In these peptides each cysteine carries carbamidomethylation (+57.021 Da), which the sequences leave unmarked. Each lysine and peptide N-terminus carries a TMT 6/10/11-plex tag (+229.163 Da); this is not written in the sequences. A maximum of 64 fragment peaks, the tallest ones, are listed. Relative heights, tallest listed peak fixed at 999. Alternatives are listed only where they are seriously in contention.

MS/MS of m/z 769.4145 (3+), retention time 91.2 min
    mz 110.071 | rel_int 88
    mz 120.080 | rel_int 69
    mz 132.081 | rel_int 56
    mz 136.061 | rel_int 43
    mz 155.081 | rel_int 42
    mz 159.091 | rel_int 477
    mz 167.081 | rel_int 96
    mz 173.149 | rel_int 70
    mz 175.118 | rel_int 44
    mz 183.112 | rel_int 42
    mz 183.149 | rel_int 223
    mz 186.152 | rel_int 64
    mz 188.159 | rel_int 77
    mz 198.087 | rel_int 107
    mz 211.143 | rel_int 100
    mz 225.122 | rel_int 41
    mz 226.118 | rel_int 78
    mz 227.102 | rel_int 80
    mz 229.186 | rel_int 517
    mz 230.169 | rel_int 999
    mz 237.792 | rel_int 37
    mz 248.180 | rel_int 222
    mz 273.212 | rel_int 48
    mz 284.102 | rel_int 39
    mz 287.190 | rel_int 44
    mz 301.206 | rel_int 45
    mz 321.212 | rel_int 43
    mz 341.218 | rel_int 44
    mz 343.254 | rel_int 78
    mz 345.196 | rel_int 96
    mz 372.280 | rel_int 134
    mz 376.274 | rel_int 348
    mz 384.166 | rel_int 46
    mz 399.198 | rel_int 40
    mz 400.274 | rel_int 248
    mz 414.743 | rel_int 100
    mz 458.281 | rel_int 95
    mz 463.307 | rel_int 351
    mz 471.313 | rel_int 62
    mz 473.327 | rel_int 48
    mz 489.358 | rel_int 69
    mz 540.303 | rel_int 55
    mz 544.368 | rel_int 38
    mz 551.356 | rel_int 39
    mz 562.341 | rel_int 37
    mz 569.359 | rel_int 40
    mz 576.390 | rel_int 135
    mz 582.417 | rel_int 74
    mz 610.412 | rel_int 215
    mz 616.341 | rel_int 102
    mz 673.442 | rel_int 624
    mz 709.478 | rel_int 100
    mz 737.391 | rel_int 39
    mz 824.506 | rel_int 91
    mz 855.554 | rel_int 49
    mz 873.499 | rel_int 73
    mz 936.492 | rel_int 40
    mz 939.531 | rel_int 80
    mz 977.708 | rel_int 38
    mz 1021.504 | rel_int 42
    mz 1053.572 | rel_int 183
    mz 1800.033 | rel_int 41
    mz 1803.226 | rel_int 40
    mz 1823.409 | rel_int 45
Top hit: GLPLVDDGGWNT[Phospho]VPISK
P(correct): 0.99
Modifications: phosphorylation on T12; Chemical formula: C96[13C]8H167N22[15N]2O32P; Theoretical neutral mass: 2305.2125 Da; Error: +4.0 ppm; Matched intensity: 58%; Bond coverage: 11 of 16; From protein: Eukaryotic translation initiation factor 4 gamma 1 (EIF4G1, Q04637); Organism: Homo sapiens; Observed mass: 2305.222 Da
Fragment annotation: 376.27 = y1 | 463.31 = y2 | 576.39 = y3 | 673.44 = y4 | 287.19 = b1 | 400.27 = b2 | 610.41 = b4 | 709.48 = b5 | 824.51 = b6 | 939.53 = b7 | 1053.57 = b9 | 855.55 = y6-H3PO4 | 936.49 = y6-NH3 | 372.28 = a2 | 582.42 = a4 | 183.15 = int LP-CO | 211.14 = int LP | 159.09 = immonium W | 230.17 = whole tag

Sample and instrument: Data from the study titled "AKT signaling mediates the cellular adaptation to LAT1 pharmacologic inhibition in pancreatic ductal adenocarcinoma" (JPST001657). In terms of species, the sample is from Homo sapiens. Protease used: trypsin. Instrument = Q Exactive.